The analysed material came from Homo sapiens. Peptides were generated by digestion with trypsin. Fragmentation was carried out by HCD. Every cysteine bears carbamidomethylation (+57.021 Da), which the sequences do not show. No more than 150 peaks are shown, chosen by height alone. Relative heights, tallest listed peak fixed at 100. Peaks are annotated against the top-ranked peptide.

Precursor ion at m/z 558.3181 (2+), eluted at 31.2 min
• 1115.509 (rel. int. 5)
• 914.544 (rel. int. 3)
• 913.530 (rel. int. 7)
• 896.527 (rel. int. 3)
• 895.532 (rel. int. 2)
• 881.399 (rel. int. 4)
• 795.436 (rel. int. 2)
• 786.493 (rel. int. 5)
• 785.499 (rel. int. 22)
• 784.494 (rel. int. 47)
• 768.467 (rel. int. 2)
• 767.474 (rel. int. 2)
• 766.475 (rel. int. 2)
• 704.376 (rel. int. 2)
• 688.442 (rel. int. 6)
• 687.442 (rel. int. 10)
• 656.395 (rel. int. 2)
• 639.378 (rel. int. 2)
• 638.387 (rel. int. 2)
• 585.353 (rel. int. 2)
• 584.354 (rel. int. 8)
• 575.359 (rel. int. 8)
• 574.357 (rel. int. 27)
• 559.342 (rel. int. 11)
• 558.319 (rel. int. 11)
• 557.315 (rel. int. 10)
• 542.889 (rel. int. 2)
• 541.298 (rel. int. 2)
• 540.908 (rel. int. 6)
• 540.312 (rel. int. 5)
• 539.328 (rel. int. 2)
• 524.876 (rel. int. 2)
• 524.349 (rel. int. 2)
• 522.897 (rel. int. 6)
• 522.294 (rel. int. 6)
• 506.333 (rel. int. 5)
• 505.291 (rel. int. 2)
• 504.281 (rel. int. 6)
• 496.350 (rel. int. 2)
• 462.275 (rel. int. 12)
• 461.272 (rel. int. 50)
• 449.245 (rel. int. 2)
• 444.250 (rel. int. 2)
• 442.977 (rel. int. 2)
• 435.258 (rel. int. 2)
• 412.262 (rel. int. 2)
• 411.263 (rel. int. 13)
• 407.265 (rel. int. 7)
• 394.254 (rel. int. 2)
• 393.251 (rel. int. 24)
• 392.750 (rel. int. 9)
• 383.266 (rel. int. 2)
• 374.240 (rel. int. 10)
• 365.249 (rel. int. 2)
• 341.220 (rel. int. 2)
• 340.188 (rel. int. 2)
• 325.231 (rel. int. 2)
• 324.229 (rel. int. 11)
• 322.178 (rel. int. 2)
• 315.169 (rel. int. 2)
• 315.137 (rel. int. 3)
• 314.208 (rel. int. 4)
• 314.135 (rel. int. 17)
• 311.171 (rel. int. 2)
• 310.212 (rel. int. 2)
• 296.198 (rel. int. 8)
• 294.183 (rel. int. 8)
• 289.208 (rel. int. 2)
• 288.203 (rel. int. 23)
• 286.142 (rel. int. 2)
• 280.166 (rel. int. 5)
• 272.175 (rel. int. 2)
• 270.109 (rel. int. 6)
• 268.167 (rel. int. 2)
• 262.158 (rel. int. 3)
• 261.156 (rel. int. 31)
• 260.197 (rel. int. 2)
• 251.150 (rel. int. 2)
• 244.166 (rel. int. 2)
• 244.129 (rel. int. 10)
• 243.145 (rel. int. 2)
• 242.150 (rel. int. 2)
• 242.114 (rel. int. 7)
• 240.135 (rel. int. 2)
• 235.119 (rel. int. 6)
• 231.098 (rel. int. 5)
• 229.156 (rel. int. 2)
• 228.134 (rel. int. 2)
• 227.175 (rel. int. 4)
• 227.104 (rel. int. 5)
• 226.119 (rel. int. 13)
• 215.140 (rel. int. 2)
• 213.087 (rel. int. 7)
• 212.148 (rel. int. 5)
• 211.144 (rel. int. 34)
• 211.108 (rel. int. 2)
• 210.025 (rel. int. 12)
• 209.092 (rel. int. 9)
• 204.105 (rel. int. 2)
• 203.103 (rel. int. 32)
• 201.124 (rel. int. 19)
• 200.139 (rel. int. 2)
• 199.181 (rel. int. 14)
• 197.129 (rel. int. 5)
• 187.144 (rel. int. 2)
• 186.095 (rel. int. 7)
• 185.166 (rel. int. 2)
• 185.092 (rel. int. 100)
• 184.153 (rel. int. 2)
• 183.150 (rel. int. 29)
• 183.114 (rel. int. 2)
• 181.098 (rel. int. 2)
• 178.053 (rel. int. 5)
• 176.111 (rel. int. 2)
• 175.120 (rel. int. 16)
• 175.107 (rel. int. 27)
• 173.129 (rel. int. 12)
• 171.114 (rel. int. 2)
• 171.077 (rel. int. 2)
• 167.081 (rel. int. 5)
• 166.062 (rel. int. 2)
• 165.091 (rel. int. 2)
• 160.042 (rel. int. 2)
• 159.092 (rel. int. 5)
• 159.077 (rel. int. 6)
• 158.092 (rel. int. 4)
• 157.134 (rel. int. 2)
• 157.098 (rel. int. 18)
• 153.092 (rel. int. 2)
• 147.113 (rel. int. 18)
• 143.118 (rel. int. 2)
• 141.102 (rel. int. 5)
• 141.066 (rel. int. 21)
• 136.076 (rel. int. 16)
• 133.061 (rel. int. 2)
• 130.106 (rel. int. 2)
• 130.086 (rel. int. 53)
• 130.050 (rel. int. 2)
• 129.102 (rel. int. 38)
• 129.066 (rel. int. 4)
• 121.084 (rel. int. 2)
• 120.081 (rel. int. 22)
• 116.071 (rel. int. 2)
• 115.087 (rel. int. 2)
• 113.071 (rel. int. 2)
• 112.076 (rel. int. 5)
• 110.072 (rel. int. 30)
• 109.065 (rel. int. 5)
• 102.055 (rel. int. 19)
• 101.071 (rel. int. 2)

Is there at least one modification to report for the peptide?
Nope.

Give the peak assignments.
{"102.055": "E immonium", "129.102": "y_1-H2O", "130.086": "y_1-NH3", "130.106": "y_1-H2O M+1", "147.113": "y_1", "173.129": "internal-IS-CO", "175.107": "a_2", "176.111": "a_2 M+1", "183.114": "internal-IS-H2O", "183.150": "internal-PL-CO", "184.153": "internal-PL-CO M+1", "185.092": "b_2-H2O", "186.095": "b_2-H2O M+1", "199.181": "internal-LI-CO", "200.139": "internal-LN-CO", "201.124": "internal-IS", "203.103": "b_2", "204.105": "b_2 M+1", "209.092": "internal-EP-H2O", "211.144": "internal-PL", "212.148": "internal-PL M+1", "213.087": "internal-TE-H2O", "227.104": "internal-EP", "227.175": "internal-LI", "228.134": "internal-LN", "231.098": "internal-TE", "243.145": "y_2-H2O", "244.129": "y_2-NH3", "261.156": "y_2", "262.158": "y_2 M+1", "296.198": "internal-LIS-H2O", "314.135": "b_3-H2O", "314.208": "internal-LIS", "315.137": "b_3-H2O M+1", "315.169": "internal-SLN", "322.178": "internal-EPL-H2O", "324.229": "internal-PLI", "325.231": "internal-PLI M+1", "340.188": "internal-EPL", "374.240": "y_3", "392.750": "y_7(2+)", "411.263": "internal-PLIS", "444.250": "y_4-NH3", "461.272": "y_4", "462.275": "y_4 M+1", "558.319": "precursor(2+)", "574.357": "y_5", "575.359": "y_5 M+1", "638.387": "internal-PLISLN", "687.442": "y_6", "688.442": "y_6 M+1", "767.474": "y_7-NH3", "784.494": "y_7", "785.499": "y_7 M+1", "895.532": "y_8-H2O", "913.530": "y_8"}

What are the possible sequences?
TTEPLISLNK, probability 99%

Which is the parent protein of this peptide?
Hydrocephalus-inducing protein homolog (HYDIN, Q4G0P3), residues 4079 to 4088.

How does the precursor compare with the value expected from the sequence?
Theoretical m/z 558.3190; mass error -1.6 ppm.

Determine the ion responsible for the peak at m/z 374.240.
What appears at m/z 374.240 is y_3, namely the last 3 residues (LNK), charge 1+.